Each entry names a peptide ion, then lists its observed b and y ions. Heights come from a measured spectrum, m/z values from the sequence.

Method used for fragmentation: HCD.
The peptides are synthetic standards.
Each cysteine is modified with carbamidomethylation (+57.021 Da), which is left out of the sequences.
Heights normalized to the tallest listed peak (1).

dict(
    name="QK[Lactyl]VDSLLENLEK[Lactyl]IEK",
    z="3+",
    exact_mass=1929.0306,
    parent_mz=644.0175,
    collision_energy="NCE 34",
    mz=[147.1128,276.1554,329.1819,389.2395,428.2504,543.2773,589.3555,630.3093,718.3981,743.3934,831.4822,856.4775,945.5251,985.5201,1074.5677,1099.5630,1187.6519],
    intensity=[0.357,0.231,0.362,0.346,0.236,0.159,0.599,0.450,1.000,0.760,0.411,0.192,0.780,0.091,0.504,0.123,0.109],
    ion=["y1","y2","b2","y3","b3","b4","y4","b5","y5","b6","y6","b7","y7","b8","y8","b9","y9"]
)

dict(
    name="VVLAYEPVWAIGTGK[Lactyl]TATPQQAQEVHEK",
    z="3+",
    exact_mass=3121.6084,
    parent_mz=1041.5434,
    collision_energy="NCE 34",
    mz=[147.1128,199.1441,207.1108,276.1554,312.2282,383.2653,413.2143,512.2827,546.3286,597.2991,641.3253,675.3712,769.3839,840.4210,871.4924,968.4796,998.0107,1033.5293,1057.5717,1096.5382,1126.5690,1193.5909,1224.6295,1294.6385,1365.6757,1466.7234,1666.8395,1723.8610,1824.9087,1881.9301,1995.0142],
    intensity=[0.050,0.919,0.086,0.075,0.536,0.213,0.255,0.170,0.051,0.119,0.114,0.039,0.109,0.160,0.030,0.099,0.037,0.028,0.030,0.046,0.079,1.000,0.057,0.257,0.174,0.320,0.071,0.110,0.037,0.249,0.090],
    ion=["y1","b2","y3++","y2","b3","b4","y3","y4","b5","y10++","y5","b6","y6","y7","b8","y8","y18++","y19++","b9","y9","y20++","y10","y22++","y11","y12","y13","y14","y15","y16","y17","y18"]
)

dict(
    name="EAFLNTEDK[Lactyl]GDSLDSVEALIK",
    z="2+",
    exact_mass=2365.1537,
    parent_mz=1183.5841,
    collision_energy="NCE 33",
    mz=[147.1128,201.0870,260.1969,348.1554,373.2809,444.3181,573.3607,759.4611,874.4880,987.5721,1074.6041,1246.6525,1446.7686,1561.7955,1690.8381,1791.8859],
    intensity=[0.256,0.740,0.300,0.932,0.218,0.491,0.586,0.438,0.213,0.156,0.382,1.000,0.284,0.419,0.275,0.201],
    ion=["y1","b2","y2","b3","y3","y4","y5","y7","y8","y9","y10","y12","y13","y14","y15","y16"]
)